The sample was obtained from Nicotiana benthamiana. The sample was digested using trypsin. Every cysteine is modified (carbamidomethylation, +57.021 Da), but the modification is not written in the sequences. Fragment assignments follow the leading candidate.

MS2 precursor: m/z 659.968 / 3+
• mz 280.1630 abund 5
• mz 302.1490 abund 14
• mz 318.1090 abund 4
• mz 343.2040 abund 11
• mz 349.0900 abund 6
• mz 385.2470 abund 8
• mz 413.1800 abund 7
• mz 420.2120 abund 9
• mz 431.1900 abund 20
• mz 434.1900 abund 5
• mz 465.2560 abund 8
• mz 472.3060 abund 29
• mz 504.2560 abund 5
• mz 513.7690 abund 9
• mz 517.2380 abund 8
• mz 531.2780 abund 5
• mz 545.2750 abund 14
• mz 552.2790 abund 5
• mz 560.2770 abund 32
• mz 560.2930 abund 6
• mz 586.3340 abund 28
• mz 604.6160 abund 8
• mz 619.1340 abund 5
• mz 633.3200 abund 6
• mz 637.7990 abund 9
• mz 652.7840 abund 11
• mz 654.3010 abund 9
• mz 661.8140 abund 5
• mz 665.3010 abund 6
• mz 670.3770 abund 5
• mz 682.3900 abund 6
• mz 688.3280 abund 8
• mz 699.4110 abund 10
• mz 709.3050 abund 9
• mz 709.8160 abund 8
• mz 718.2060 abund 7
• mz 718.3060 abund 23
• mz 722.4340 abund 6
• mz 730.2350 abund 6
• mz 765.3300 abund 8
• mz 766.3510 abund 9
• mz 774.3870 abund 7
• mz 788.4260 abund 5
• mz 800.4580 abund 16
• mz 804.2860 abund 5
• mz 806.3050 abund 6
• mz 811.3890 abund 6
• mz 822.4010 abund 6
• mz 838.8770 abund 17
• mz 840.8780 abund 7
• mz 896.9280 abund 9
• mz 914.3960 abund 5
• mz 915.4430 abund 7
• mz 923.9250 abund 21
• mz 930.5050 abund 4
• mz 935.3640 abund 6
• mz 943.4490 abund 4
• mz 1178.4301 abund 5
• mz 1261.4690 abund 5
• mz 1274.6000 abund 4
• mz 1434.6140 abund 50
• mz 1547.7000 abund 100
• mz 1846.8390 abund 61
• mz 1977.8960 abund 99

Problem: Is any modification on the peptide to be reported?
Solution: None.

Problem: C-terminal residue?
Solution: That is arginine (R).

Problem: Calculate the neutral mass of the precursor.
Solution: That works out to 1976.882 Da: (m/z − 1.00728) × 3.

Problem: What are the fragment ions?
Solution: 343.2040 = y3, 586.3340 = y5, 699.4110 = y6, 800.4580 = y7, 465.2560 = y8²⁺, 1274.6000 = y11, 637.7990 = y11²⁺, 1434.6140 = y12, 1547.7000 = y13, 838.8770 = y14²⁺, 1846.8390 = y16, 923.9250 = y16²⁺, 302.1490 = b3, 431.1900 = b4, 1178.4301 = b10, 682.3900 = y6-NH3, 513.7690 = y9-H2O²⁺, 709.3050 = y12-NH3²⁺, 413.1800 = b4-H2O, 1261.4690 = b11-H2O, 654.3010 = precursor-NH3³⁺

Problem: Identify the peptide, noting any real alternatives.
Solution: MGLEICDDDETIDKPAR (prob. 0.99)

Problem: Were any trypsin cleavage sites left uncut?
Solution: No, none.

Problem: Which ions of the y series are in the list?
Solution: y3, y5, y6, y7, y8, y11, y12, y13, y14 and y16.